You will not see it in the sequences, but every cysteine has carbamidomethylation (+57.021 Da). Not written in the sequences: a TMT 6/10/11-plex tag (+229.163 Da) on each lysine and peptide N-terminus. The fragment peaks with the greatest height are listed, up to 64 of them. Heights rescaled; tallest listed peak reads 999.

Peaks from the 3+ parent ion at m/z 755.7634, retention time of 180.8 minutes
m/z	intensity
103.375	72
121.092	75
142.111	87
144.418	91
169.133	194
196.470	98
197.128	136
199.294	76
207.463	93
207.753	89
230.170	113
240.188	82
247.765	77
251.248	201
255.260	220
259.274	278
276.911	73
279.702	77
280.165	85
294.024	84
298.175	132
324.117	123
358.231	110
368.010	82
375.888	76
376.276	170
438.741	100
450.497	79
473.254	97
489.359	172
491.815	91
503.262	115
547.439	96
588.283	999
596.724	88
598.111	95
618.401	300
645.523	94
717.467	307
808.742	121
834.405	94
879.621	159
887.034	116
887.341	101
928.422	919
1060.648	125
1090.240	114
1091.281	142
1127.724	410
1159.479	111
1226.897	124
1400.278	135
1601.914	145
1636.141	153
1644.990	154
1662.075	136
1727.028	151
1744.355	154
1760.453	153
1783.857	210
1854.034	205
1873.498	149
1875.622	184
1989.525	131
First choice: GADDPQDPLPVTIVELK (0.99)
Formula: C96[13C]8H171N21[15N]2O32 | Mass error: +0.6 ppm | Share of listed intensity explained: 37% | From protein: Speckle targeted PIP5K1A-regulated poly(A) polymerase (MGAL_10B014408, A0A8B6EVB3) | Protein positions: 339-355 | Protein's organism: Mytilus galloprovincialis | Observed mass: 2264.268 Da
Fragment matches:
ion	m/z
y1	376.28
y2	489.36
y3	618.40
y4	717.47
y8	1127.72
b2	358.23
b3	473.25
b4	588.28
b7	928.42
int PVT-18	280.17
int PVT	298.18
intact tag	230.17

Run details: Organism(s): Mytilus galloprovincialis. Sample conditions: run type: fraction series; material: gills; mixed conditions: control, solvent control (acetone) and TDCPP 10 µg/L at 7 and 28 days; extract: high pH reversed-phase peptide fraction; fraction: fraction 3. Proteins were cut into peptides with trypsin. Instrument: LTQ Orbitrap Elite.